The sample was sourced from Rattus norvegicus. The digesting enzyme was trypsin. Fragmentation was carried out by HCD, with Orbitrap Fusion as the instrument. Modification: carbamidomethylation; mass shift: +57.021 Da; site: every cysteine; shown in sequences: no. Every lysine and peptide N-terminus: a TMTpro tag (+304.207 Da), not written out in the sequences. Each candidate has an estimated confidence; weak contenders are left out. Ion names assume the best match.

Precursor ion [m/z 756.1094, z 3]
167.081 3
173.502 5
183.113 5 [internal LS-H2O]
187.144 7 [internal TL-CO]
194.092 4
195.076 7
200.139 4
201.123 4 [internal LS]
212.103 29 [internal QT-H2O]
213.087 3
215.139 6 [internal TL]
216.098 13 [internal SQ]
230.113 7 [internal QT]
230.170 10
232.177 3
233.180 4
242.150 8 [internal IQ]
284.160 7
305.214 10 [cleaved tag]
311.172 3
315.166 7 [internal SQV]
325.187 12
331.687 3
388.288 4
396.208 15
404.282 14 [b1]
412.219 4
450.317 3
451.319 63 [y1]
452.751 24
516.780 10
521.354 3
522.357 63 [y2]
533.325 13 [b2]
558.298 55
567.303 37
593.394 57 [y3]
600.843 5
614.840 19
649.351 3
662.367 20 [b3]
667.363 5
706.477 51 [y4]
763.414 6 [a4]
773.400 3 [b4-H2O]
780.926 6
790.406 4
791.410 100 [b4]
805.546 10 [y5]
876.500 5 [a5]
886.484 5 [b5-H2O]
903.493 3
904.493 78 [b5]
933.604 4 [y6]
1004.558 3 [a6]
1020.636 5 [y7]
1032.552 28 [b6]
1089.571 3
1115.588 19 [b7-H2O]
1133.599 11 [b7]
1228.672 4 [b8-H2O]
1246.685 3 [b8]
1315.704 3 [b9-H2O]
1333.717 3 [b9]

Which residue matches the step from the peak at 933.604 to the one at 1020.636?
The gap amounts to 87.032; the matching residue is serine (S) at residue mass 87.032.

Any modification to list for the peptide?
Nope.

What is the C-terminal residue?
Lysine, written K.

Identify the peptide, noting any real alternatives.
{"VEEEIQTLSQVLAAK": 0.99}

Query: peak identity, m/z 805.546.
m/z 805.546 represents y5, namely the last 5 residues (VLAAK), charge 1+.

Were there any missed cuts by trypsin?
Zero.

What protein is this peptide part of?
Tumor protein D52 (Tpd52, A0ABK0LBP7), residues 184 to 198.